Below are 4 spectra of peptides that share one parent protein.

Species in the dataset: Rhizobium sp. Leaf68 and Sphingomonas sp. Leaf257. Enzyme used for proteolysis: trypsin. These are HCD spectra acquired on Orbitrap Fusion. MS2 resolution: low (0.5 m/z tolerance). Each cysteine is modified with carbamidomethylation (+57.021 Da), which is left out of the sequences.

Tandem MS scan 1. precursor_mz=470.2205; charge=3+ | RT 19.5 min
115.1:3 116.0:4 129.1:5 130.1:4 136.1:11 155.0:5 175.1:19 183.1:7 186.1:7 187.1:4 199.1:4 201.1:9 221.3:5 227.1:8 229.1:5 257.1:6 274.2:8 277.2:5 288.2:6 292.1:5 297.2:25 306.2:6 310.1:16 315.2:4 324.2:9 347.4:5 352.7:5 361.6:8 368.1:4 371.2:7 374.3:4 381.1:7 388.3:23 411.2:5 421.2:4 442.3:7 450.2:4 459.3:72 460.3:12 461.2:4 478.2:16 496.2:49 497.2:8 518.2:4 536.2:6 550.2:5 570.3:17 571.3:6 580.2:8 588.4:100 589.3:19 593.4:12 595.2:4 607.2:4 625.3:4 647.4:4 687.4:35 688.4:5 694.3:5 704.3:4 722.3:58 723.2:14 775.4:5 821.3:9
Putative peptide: GEHGDPEVEANVR
Chance of being right: 99%
Other possibilities: nothing close
Assigned peaks: 175.1: y1+, 257.1: y2-NH3+, 274.2: y2+, 297.2: b6++, 306.2: b3-H2O+, 324.2: b3+, 361.6: b7++, 381.1: b4+, 388.3: y3+, 411.2: b8++, 442.3: y4-NH3+, 459.3: y4+, 460.3: y4+ 13C, 478.2: b5-H2O+, 496.2: b5+, 497.2: b5+ 13C, 570.3: y5-H2O+, 588.4: y5+, 589.3: y5+ 13C, 593.4: b6+, 687.4: y6+, 688.4: y6+ 13C, 704.3: b7-H2O+, 722.3: b7+, 723.2: b7+ 13C, 821.3: b8+

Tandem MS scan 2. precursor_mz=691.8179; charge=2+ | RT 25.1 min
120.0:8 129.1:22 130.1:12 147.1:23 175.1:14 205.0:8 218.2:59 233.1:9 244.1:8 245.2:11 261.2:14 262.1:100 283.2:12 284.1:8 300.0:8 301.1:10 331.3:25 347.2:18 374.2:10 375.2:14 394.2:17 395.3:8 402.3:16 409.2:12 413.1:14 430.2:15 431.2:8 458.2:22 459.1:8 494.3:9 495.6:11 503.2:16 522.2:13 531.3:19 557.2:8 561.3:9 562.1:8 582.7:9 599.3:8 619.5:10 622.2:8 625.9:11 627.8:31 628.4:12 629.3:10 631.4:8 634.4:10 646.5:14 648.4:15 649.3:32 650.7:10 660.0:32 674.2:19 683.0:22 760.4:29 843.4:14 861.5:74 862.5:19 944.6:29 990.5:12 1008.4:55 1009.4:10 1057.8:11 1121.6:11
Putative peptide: GGM(ox)IM(ox)TNDEAIAK
Chance of being right: 99%
Other possibilities: nothing close
Assigned peaks: 129.1: y1-H2O+, 147.1: y1+, 218.2: y2+, 244.1: b3-H2O+, 262.1: b3+, 331.3: y3+, 347.2: a4+, 375.2: b4+, 402.3: y4+, 494.3: a5+, 522.2: b5+, 531.3: y5+, 561.3: y10++, 646.5: y6+, 683.0: p-H2O++, 760.4: y7+, 843.4: y8-H2O+, 861.5: y8+, 862.5: y8+ 13C, 990.5: y9-H2O+, 1008.4: y9+, 1009.4: y9+ 13C, 1121.6: y10+

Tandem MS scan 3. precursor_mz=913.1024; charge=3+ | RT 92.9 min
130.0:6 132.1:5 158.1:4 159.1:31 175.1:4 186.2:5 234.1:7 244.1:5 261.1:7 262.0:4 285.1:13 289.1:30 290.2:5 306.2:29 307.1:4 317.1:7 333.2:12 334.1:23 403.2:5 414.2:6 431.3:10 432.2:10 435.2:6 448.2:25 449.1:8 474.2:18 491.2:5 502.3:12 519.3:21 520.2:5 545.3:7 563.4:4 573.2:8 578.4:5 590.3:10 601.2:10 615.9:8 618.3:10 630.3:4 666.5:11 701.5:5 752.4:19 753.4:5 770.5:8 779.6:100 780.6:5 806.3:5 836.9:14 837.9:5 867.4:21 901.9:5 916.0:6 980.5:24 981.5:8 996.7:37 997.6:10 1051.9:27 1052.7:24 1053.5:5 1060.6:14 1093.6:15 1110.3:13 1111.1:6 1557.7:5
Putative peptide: WFNAVQYGVDPETHLIDYDEVAR
Chance of being right: 99%
Other possibilities: nothing close
Assigned peaks: 158.1: y1-NH3+, 159.1: imm(W), 175.1: y1+, 306.2: a2+, 334.1: b2+, 431.3: b3-NH3+, 448.2: b3+, 449.1: b3+ 13C, 474.2: y4+, 502.3: b4-NH3+, 519.3: b4+, 520.2: b4+ 13C, 590.3: a5+, 601.2: b5-NH3+, 615.9: y10++, 618.3: b5+, 630.3: b11-H2O++, 666.5: y11++, 752.4: y6+, 753.4: y6+ 13C, 770.5: y13-H2O++, 779.6: y13++, 836.9: y14++, 867.4: y7+, 980.5: y8+, 981.5: y8+ 13C, 996.7: y17++, 1060.6: y18++, 1093.6: y9+, 1110.3: y19++, 1557.7: y13+

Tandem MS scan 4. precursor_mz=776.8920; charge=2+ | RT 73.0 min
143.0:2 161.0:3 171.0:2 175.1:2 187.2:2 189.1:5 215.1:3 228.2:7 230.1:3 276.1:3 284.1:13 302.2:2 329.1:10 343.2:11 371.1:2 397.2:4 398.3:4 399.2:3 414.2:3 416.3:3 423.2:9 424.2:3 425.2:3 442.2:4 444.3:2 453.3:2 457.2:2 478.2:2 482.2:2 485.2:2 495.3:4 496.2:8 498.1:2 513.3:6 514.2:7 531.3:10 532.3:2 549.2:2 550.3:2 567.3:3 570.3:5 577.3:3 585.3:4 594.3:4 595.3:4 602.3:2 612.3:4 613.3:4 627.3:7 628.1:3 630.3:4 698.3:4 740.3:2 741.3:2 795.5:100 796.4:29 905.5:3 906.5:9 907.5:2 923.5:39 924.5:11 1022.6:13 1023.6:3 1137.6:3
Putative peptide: STLNDVQPAGFFTR
Chance of being right: 99%
Other possibilities: nothing close
Assigned peaks: 161.0: a2+, 175.1: y1+, 189.1: b2+, 276.1: y2+, 284.1: b3-H2O+, 302.2: b3+, 416.3: b4+, 423.2: y3+, 424.2: y3+ 13C, 513.3: b5-H2O+, 514.2: b5-NH3+, 531.3: b5+, 532.3: b5+ 13C, 570.3: y4+, 602.3: a6+, 612.3: b6-H2O+, 613.3: b6-NH3+, 627.3: y5+, 630.3: b6+, 698.3: y6+, 740.3: b7-H2O+, 741.3: b7-NH3+, 795.5: y7+, 796.4: y7+ 13C, 905.5: y8-H2O+, 906.5: y8-NH3+, 907.5: y8-NH3+ 13C, 923.5: y8+, 924.5: y8+ 13C, 1022.6: y9+, 1023.6: y9+ 13C, 1137.6: y10+

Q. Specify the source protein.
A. Serine hydroxymethyltransferase (glyA, A0A7Y7QY00, Sphingomonas sanguinis).

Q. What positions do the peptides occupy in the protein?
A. STLNDVQPAGFFTR (2-15), WFNAVQYGVDPETHLIDYDEVAR (148-170), GGMIMTNDEAIAK (246-258), GEHGDPEVEANVR (405-417).

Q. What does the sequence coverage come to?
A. 63/432 residues (15%).